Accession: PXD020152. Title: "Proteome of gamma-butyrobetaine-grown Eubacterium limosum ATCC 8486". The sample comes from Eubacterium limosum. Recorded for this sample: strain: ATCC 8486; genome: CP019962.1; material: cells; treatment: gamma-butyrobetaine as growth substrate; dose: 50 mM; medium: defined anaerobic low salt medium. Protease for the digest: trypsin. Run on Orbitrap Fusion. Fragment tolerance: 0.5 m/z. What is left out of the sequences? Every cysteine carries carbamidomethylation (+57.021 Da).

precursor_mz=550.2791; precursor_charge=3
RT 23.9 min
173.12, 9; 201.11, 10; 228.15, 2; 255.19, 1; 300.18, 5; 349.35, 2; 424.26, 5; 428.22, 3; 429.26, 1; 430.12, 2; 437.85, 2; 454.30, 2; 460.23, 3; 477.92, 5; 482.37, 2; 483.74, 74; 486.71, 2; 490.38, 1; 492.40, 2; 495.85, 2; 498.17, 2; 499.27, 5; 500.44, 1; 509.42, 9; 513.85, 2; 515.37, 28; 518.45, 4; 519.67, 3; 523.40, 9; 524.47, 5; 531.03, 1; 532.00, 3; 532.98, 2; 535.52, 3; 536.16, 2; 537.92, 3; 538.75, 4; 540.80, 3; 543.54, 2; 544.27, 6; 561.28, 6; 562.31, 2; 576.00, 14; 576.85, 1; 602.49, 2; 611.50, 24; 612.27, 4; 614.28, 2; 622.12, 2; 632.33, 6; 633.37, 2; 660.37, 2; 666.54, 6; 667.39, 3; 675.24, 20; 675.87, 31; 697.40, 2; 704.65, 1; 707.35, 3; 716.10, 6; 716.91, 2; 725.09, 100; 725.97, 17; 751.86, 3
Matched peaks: {"173.12": "a2", "201.11": "b2", "300.18": "b3", "428.22": "b4", "460.23": "y4", "483.74": "y13^3", "499.27": "b5", "500.44": "b5 iso1", "509.42": "b9^2 or y9-H2O^2", "515.37": "y14-H2O^3", "518.45": "y9^2", "561.28": "y5", "562.31": "y5 iso1", "576.00": "y10^2", "611.50": "y11^2", "632.33": "y6", "633.37": "y6 iso1", "675.24": "y12^2", "725.09": "y13^2", "751.86": "b14^2"}
Interpretation: SIVQADKDCATALEK (prob. 99%)
Modifications: only the fixed ones
Chemical formula: C68H117N19O26S
Theoretical neutral mass: 1647.8138 Da
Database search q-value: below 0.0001
Measured neutral mass: 1647.815 Da
Order taken from the database: S1-I2, K7-C9, A12-E14